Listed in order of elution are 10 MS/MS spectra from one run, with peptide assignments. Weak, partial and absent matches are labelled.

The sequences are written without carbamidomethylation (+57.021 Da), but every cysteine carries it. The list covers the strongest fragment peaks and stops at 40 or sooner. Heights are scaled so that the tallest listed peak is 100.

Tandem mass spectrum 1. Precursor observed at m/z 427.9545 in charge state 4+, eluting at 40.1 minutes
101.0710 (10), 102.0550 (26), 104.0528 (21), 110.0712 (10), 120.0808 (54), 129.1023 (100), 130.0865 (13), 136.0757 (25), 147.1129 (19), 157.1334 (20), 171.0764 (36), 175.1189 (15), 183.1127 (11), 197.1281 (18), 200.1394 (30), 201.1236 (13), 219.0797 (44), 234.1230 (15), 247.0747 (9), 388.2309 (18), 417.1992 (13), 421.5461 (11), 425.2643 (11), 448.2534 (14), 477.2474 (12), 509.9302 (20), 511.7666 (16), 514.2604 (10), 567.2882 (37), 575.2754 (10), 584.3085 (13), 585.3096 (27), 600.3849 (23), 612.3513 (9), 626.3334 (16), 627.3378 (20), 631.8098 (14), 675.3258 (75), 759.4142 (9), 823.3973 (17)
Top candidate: IDMSEYQEKHSVSR [fairly high]
Mods: none; Calculated mass: 1707.7886 Da
Annotation:
y11(2+) 675.3258
y9(2+) 567.2882
y5 585.3096
immonium E 102.0550
immonium Y 136.0757
immonium M 104.0528
y1 175.1189
y10(2+) 631.8098
y4 448.2534
a2 201.1236
y8-17(2+) 477.2474
y10(3+) 421.5461
immonium Q 101.0710
immonium H 110.0712

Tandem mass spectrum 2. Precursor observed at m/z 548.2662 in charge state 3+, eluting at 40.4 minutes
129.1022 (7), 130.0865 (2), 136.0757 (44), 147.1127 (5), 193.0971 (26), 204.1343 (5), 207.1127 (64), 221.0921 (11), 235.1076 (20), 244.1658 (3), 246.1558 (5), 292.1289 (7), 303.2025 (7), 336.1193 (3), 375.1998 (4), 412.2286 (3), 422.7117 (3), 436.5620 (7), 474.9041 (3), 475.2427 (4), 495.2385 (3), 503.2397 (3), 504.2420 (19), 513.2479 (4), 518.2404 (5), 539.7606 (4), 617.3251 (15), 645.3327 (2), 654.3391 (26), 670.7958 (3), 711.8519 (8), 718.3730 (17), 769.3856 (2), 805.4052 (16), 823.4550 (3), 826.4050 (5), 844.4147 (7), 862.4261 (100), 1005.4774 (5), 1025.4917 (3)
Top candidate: GYDPDHERVVGDVGK [fairly high]
Mods: none; Calculated mass: 1641.7747 Da
Annotation:
immonium Y 136.0757
y12(2+) 654.3391
a2 193.0971
b2 221.0921
y13(2+) 711.8519
y12(3+) 436.5620
y3 303.2025
y1-18 129.1022
y2 204.1343
y1 147.1127
y13(3+)+i 475.2427
b3 336.1193
y13(3+) 474.9041
b12(2+) 670.7958
y12-18(2+) 645.3327
y1-17 130.0865
Probable co-eluting peptide: AYGSTIEEAR (2+, m/z 548.77): b2 235.1076, y2 246.1558, b3 292.1289, y3 375.1998, y4 504.2420, y5 617.3251, y6 718.3730, y7 805.4052, y8 862.4261, y9 1025.4917

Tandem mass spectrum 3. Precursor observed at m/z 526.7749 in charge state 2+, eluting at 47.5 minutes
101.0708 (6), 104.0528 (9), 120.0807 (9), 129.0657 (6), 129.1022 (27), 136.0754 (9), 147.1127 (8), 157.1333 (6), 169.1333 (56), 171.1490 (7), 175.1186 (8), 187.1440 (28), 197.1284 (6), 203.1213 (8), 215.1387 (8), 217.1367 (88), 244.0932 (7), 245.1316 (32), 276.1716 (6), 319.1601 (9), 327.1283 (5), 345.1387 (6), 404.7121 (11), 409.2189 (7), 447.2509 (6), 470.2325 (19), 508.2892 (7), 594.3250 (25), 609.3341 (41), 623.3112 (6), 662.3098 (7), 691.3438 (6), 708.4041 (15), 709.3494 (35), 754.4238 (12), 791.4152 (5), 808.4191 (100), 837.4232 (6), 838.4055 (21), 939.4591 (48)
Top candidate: IMVDFKGDK [high]
Mods: none; Calculated mass: 1051.5372 Da
Annotation:
y7 808.4191
a2 217.1367
y8 939.4591
y6 709.3494
b2 245.1316
y1-18 129.1022
y5 594.3250
y8(2+) 470.2325
y7(2+) 404.7121
immonium F 120.0807
immonium M 104.0528
y3 319.1601
y1 147.1127
y6-18 691.3438
y4 447.2509
int. FK 276.1716
b7 791.4152
Probable co-eluting peptide: AGDTVTVAYR (2+, m/z 526.77): b2 129.0657, y1 175.1186, b3 244.0932, b4 345.1387, y3 409.2189, y4 508.2892, y5 609.3341, y6 708.4041

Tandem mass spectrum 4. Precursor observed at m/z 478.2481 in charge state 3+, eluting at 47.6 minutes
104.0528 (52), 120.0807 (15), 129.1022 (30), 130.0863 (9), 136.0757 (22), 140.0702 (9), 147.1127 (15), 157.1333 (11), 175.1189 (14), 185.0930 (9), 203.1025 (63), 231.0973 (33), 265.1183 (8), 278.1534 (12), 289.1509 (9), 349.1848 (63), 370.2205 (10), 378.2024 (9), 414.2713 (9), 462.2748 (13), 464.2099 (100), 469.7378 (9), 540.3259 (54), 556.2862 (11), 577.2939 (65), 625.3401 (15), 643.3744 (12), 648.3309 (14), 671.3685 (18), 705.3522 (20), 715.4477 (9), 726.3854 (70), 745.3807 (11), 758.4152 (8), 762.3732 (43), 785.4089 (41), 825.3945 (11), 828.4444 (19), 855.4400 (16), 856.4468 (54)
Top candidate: NRVIGMGGALDSSR [high]
Mods: none; Calculated mass: 1431.7252 Da
Annotation:
y4 464.2099
y5 577.2939
y3 349.1848
b5 540.3259
b9 856.4468
immonium M 104.0528
y8 762.3732
b8 785.4089
y7 705.3522
b6 671.3685
y1 175.1189
y6 648.3309
a6 643.3744
b3 370.2205
y5(2+) 289.1509

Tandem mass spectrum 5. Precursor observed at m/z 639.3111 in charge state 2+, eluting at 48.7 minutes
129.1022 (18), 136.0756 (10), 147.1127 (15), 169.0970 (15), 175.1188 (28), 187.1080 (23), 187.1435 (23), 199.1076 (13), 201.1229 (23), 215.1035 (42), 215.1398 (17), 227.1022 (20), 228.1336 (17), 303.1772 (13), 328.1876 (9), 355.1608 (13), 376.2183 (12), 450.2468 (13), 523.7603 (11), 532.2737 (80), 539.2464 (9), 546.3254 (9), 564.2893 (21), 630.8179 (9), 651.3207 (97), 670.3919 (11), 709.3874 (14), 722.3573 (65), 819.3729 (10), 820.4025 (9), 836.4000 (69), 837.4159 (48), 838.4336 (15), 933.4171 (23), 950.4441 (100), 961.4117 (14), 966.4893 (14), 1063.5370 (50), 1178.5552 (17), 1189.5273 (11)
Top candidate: VDINNASNFQR [fairly high]
Mods: none; Calculated mass: 1276.6160 Da
Annotation:
y8 950.4441
y5 651.3207
y7 836.4000
y6 722.3573
y9 1063.5370
b2 215.1035
y1 175.1188
y8-17 933.4171
a2 187.1080
y4 564.2893
int. IN 228.1336
y10 1178.5552
y2 303.1772
y3 450.2468
y7-17 819.3729
b5-17 539.2464
b3 328.1876
Probable co-eluting peptide: LTPEQYAVTQK (2+, m/z 639.34): y1 147.1127, b2 215.1398, y3 376.2183, y5 546.3254, y6 709.3874, y8 966.4893

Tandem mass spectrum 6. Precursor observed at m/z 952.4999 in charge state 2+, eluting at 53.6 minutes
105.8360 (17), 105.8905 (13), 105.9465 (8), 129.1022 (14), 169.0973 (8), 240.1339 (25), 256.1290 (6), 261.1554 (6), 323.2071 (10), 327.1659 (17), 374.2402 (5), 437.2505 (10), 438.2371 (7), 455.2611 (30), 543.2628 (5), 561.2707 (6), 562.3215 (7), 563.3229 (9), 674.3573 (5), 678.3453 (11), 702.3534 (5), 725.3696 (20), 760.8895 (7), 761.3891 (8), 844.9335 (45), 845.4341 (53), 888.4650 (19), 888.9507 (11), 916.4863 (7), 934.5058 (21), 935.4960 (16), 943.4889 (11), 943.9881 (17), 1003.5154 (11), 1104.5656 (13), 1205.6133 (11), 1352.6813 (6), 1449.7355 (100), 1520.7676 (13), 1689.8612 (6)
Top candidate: KSPAAPFTTSTLQQEAAR [high]
Mods: none; Calculated mass: 1902.9799 Da
Annotation:
y13 1449.7355
y16(2+)+i 845.4341
y16(2+) 844.9335
b5 455.2611
int. PAA 240.1339
y13(2+) 725.3696
precursor-17(2+) 943.9881
int. SPAA 327.1659
y10 1104.5656
y14 1520.7676
y11 1205.6133
y9 1003.5154
precursor-18(2+) 943.4889
b5-18 437.2505
int. PA 169.0973
y14(2+)+i 761.3891
y14(2+) 760.8895
b5-17 438.2371
y8 916.4863
int. SPA 256.1290
y12 1352.6813
y6 702.3534

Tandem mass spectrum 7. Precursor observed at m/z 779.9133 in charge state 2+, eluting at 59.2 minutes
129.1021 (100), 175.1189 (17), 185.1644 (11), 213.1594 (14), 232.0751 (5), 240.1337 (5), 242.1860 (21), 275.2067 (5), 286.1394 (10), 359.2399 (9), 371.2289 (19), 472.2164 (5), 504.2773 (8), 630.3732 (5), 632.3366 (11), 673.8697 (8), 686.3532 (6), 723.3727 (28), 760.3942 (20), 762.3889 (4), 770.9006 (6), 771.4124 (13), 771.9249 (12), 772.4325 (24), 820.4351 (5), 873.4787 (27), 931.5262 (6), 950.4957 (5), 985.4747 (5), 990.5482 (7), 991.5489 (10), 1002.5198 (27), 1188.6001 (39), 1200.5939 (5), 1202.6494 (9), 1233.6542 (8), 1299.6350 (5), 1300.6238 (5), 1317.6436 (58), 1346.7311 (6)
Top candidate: IKEWELQQSLER [high]
Mods: none; Calculated mass: 1557.8151 Da
Annotation:
y10 1317.6436
y9 1188.6001
y11(2+) 723.3727
y7 873.4787
y8 1002.5198
b2 242.1860
y6 760.3942
b3 371.2289
y1 175.1189
y5 632.3366
y4 504.2773
b5 686.3532
y10-17 1300.6238
y10-18 1299.6350

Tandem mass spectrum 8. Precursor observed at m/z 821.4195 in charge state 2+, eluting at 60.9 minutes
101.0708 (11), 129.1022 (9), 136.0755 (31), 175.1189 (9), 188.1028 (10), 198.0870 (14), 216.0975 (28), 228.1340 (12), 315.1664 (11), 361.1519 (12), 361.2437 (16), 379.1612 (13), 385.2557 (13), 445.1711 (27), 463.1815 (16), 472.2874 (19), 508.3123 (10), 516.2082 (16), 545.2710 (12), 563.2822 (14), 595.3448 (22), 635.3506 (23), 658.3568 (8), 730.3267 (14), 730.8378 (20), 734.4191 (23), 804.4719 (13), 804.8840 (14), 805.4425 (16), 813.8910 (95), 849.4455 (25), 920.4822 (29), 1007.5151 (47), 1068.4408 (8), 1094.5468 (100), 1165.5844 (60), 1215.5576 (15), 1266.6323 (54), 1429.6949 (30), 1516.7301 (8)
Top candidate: TNVLTASAGEAIMAHR [low]
Annotation:
b2 216.0975
b2-18 198.0870
b3 315.1664
a2 188.1028
y1 175.1189

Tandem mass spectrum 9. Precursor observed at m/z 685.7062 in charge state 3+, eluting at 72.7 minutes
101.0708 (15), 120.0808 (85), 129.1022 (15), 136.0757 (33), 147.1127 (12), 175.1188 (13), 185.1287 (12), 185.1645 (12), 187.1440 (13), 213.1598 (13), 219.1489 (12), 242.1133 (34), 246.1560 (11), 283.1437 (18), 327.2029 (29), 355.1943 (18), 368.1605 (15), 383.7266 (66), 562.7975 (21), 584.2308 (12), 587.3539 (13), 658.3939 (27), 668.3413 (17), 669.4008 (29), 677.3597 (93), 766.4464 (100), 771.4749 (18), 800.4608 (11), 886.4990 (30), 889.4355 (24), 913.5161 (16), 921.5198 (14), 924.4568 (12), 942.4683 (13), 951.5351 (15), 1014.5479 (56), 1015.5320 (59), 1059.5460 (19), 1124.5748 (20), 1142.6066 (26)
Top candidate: IAYTHTPASVTFPPTLNPK [fairly high]
Mods: none; Calculated mass: 2054.0837 Da
Annotation:
y7 766.4464
immonium F 120.0808
y7(2+) 383.7266
immonium Y 136.0757
b11-18 1124.5748
y8 913.5161
y1-18 129.1022
b9 942.4683
b9-18 924.4568
y1 147.1127
b2 185.1287

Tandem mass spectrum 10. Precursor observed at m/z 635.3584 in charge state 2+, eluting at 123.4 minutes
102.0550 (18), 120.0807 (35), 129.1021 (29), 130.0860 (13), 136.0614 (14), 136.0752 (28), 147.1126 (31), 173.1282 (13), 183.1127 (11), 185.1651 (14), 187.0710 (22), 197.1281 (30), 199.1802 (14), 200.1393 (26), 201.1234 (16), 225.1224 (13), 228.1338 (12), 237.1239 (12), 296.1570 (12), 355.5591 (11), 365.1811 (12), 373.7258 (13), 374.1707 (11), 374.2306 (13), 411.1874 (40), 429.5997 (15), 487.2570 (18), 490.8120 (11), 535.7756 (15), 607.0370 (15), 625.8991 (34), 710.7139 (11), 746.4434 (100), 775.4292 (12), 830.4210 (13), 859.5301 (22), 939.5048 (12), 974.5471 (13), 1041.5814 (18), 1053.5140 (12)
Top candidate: (-17.03)-QIADLPFELLK [high]
Mods: cyclisation to pyroglutamate on the N-terminus; Calculated mass: 1268.7016 Da
Annotation:
y6 746.4434
b4 411.1874
immonium F 120.0807
y1 147.1126
a2 197.1281
y1-18 129.1021
int. AD 187.0710
y7 859.5301
int. LPFE 487.2570
immonium E 102.0550
y1-17 130.0860
b2 225.1224
y8 974.5471
y6(2+) 373.7258
b3 296.1570
int. PFE 374.1707

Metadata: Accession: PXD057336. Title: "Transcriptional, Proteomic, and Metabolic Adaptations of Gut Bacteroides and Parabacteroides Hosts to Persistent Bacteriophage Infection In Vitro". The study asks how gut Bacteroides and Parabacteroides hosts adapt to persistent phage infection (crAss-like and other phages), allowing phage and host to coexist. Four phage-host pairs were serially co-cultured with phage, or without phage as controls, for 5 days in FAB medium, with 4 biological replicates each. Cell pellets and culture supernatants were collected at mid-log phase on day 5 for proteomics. Digestion enzyme: trypsin. The mass spectrometer used was Orbitrap Exploris 480, with HCD as the fragmentation method.